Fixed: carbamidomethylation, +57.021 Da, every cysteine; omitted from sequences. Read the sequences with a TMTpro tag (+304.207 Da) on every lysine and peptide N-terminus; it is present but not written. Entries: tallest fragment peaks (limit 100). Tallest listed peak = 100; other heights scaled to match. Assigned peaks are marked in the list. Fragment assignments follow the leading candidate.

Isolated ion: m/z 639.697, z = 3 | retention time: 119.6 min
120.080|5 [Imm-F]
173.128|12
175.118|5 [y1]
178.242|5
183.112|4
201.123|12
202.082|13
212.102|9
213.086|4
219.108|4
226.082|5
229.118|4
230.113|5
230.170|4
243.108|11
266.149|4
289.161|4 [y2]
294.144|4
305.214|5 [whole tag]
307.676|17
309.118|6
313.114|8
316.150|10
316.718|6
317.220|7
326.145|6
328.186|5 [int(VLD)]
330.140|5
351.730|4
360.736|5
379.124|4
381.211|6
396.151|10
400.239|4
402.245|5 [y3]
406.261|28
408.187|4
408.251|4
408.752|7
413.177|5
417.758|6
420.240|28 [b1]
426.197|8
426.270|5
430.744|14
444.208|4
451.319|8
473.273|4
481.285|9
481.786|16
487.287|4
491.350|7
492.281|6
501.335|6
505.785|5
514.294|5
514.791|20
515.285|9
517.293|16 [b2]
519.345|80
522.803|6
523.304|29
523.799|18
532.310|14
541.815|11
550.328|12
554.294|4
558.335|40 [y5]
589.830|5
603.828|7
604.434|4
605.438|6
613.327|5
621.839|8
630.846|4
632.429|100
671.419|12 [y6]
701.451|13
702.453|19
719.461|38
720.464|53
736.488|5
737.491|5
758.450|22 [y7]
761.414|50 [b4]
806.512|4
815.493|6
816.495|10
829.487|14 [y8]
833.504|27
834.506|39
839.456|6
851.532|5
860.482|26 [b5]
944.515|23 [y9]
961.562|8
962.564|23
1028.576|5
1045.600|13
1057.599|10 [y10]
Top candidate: DPPFVLDASLGVINR
ID confidence: 99%
Formula: C81[13C]7H142N20[15N]2O25; Intensity explained: 22%; Organism: Homo sapiens; Precursor neutral mass: 1916.069 Da

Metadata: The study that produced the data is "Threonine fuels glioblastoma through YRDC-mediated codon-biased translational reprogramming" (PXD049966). organism=Homo sapiens. The protein sample was treated with trypsin for digestion. Recorded with HCD fragmentation (instrument: Orbitrap Fusion Lumos).